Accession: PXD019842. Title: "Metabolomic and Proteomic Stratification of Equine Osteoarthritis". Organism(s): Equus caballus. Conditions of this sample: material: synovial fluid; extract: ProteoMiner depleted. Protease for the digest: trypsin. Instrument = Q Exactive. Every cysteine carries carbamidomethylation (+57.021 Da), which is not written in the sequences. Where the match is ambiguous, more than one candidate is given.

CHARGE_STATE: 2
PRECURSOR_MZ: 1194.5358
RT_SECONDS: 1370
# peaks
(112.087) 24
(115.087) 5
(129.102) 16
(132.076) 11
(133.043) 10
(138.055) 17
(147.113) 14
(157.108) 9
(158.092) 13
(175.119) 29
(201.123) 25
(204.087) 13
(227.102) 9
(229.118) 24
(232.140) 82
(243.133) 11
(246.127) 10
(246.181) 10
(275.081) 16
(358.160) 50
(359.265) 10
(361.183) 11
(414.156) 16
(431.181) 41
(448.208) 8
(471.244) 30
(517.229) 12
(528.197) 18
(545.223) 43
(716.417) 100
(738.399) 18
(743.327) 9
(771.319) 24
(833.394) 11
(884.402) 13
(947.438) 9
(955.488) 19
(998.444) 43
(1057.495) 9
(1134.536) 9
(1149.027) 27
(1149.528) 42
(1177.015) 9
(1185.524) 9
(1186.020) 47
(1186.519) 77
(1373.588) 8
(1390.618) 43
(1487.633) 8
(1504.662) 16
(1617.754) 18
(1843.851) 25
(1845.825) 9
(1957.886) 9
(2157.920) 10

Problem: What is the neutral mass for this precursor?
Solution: 2387.057 Da, which is the difference m/z − 1.00728 multiplied by 2.

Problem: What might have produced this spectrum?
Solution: NCRNPELNPCSVNAQCIEGR
Assignment confidence: confident, 99%
Also possible: none found

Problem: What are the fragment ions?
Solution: y2 at 232.140; parent-NH3²⁺ 13C at 1186.519; parent-NH3²⁺ at 1186.020; b8 at 998.444; y12 at 1390.618; b4 at 545.223; b3 at 431.181; y1 at 175.119; y16 at 1843.851; imm(R-NH3) at 112.087; b6 at 771.319; b4-NH3 at 528.197; y14 at 1617.754; y13 at 1504.662; b3-NH3 at 414.156; b2 at 275.081; b7 at 884.402; y1-NH3 at 158.092; a4 at 517.229; EL internal at 243.133; y3 at 361.183; y7 at 833.394; imm(C(cam)) at 133.043; y18²⁺ at 1057.495; y8 at 947.438; y17 at 1957.886; PE internal at 227.102; parent-H2O²⁺ at 1185.524; y1-H2O at 157.108; a6 at 743.327; y12-NH3 at 1373.588; y13-NH3 at 1487.633

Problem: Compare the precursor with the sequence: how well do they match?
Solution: Calc. m/z 1194.5337, error +1.7 ppm.

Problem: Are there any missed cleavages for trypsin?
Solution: missed=1; after R3.

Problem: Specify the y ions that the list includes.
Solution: y1, y2, y3, y7, y8, y12, y13, y14, y16, y17 and y18.